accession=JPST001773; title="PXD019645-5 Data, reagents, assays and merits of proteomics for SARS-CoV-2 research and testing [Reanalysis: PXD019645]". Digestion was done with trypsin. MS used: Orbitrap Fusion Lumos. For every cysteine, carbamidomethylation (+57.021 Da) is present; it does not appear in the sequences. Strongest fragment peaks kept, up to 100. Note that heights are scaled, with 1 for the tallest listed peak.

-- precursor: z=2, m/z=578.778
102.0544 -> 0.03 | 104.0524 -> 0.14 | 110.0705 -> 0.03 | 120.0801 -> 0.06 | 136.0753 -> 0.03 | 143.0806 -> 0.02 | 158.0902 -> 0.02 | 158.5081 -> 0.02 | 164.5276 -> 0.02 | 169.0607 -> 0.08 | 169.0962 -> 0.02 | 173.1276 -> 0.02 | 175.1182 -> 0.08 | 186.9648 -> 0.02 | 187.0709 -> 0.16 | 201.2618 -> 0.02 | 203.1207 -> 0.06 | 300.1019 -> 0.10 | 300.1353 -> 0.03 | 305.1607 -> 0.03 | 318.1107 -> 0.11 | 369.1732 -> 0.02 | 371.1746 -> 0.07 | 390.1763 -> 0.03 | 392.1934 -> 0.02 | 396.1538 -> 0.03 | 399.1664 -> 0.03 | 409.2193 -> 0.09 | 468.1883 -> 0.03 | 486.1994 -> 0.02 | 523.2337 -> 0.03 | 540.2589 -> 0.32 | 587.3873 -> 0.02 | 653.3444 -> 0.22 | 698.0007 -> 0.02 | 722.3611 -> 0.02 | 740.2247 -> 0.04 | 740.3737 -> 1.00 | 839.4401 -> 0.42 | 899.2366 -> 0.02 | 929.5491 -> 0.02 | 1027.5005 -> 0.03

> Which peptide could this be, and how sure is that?
EGMVSIMSFR (very strong)

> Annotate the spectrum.
102.05: a1, 104.05: imm M, 120.08: imm F, 158.09: y1-NH3, 169.06: b2-H2O, 175.12: y1, 187.07: b2, 300.10: b3-H2O, 305.16: y2-NH3, 318.11: b3, 392.19: y3-NH3, 399.17: b4-H2O, 409.22: y3, 486.20: b5-H2O, 523.23: y4-NH3, 540.26: y4, 653.34: y5, 722.36: y6-H2O, 740.37: y6, 839.44: y7, 1027.50: y9

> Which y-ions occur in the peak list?
y1, y3, y4, y5, y6, y7 and y9.

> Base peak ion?
That's y6 at m/z 740.3737, in other words the last 6 residues (SIMSFR), charge 1+.